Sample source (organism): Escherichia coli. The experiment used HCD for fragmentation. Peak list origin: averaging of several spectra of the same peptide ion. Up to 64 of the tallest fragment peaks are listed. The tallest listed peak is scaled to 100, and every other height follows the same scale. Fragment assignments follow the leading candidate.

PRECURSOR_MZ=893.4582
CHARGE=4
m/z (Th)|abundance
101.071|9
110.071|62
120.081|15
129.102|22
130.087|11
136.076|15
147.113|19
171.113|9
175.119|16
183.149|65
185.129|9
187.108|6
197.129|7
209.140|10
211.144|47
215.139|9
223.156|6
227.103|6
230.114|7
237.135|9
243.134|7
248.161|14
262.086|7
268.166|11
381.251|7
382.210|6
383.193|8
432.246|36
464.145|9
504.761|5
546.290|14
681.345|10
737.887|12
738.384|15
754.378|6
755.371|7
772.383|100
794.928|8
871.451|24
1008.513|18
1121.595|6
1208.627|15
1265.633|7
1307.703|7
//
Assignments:
ion	m/z
y_1 +K	147.113
y_2 +T	248.161
y_4 +PS	432.246
y_5 +N	546.290
y_7 +PE	772.383
y_8 +V	871.451
y_9 +H	1008.513
y_9²⁺	504.761
y_10 +L	1121.595
y_11 +S	1208.627
y_12 +V	1307.703
b_2 +LP	211.144
b_4 +LG	381.251
b_14²⁺	738.384
b_15²⁺ +L	794.928
y_1-H2O	129.102
y_1-NH3	130.087
y_7-H2O	754.378
y_23-H2O²⁺	1265.633
a_2	183.149
internal LG	171.113
internal VS	187.108
internal VP	197.129
internal HV-CO	209.140
internal PE	227.103
internal TQ	230.114
internal HV	237.135
internal NM(ox)	262.086
internal PLG	268.166
internal PLGN(deam)	383.193
internal NM(ox)SD	464.145
imm. Q	101.071
imm. H	110.071
First choice: LPLGN(deam)ATQVQHLSDLLNM(ox)SDVVSLHVPENPSTK [medium, 70%]; else LPLGNATQVQHLSDLLN(deam)M(ox)SDVVSLHVPENPSTK [very low, 20%]
The peaks do not settle the modification site.
Protein: D-3-phosphoglycerate dehydrogenase (serA, P0A9T0)
Protein positions: 186-218
Protein's organism: Escherichia coli